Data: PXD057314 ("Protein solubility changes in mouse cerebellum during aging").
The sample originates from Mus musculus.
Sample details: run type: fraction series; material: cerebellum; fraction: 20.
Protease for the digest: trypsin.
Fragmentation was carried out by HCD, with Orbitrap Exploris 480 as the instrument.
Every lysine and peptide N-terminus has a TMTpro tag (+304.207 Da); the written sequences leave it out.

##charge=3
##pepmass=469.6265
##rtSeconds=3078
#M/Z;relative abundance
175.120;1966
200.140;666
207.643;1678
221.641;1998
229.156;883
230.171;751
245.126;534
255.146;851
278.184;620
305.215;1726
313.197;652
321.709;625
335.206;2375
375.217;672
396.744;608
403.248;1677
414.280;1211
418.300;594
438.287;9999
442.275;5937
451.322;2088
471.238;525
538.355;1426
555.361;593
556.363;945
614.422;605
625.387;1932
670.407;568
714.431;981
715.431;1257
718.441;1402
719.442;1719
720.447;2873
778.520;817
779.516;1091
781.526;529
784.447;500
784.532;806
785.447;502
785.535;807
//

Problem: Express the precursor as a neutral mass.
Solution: 1405.858 Da, calculated as (m/z − 1.00728) × 3.

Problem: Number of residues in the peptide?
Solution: It contains 7 residues.

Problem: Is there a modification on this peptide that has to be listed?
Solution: No reportable modification.

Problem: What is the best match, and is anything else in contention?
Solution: HLNLSSK
Reliability: 99%

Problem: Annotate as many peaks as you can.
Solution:
442.275 → b1
335.206 → b3^2+
451.322 → y1
221.641 → b1^2+
625.387 → y3
305.215 → tag ion
538.355 → y2
414.280 → a1
313.197 → y3^2+
278.184 → b2^2+
555.361 → b2

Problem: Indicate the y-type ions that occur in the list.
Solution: y1, y2 and y3.